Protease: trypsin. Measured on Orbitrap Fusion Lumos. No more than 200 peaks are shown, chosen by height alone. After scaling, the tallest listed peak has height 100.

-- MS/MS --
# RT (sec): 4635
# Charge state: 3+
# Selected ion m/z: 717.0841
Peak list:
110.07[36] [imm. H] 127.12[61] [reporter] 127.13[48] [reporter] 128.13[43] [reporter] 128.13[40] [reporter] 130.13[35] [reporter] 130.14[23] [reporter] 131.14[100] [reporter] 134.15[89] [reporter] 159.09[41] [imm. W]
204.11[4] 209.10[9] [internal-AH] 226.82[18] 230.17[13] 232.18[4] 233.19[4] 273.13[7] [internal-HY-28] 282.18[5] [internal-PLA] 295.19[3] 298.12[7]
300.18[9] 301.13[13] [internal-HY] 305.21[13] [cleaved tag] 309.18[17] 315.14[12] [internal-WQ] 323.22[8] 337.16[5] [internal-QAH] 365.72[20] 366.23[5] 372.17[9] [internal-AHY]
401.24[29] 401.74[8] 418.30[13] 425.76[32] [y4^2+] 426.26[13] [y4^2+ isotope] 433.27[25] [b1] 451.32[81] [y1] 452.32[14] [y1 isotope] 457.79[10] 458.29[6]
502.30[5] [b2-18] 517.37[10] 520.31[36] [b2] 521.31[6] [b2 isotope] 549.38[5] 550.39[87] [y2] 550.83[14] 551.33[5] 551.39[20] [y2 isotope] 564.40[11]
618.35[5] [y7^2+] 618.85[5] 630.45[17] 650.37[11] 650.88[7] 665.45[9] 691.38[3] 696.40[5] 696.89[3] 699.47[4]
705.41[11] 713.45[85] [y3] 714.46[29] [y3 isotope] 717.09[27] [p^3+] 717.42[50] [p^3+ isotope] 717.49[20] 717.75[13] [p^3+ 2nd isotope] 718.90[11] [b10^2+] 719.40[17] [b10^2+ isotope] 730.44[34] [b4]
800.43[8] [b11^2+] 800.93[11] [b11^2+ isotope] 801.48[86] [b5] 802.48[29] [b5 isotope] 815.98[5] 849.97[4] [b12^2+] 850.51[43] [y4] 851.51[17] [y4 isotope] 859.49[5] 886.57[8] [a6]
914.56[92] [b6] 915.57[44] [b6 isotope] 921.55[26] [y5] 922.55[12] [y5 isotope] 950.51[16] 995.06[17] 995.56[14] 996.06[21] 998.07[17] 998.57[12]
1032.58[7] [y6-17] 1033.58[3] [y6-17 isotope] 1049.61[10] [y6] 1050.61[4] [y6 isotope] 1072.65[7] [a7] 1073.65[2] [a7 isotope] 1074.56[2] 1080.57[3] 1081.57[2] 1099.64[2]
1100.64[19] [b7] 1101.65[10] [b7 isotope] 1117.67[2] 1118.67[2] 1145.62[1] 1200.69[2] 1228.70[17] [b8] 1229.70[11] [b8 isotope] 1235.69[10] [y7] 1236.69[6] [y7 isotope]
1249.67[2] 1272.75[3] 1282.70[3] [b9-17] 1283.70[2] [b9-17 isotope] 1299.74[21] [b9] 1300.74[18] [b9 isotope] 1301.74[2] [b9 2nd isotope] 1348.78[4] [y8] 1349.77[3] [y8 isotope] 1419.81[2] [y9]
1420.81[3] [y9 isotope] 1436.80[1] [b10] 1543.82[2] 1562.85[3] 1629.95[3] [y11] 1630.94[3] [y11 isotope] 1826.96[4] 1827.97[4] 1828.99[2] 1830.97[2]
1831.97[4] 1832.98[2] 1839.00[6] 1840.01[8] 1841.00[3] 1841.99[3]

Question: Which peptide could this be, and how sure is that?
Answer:
1) (+304.21)-QSPLALWQAHYVK(+304.21) 99%

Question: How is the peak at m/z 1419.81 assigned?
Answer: The ion y9 gives the peak at m/z 1419.81; it corresponds to the last 9 residues (ALWQAHYVK), charge 1+.

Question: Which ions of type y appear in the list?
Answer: y1, y2, y3, y4, y5, y6, y7, y8, y9 and y11.

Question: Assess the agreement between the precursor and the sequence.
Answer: The theoretical m/z is 717.0853, which gives an error of -1.7 ppm.

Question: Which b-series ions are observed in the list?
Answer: b1, b2, b4, b5, b6, b7, b8, b9, b10, b11 and b12.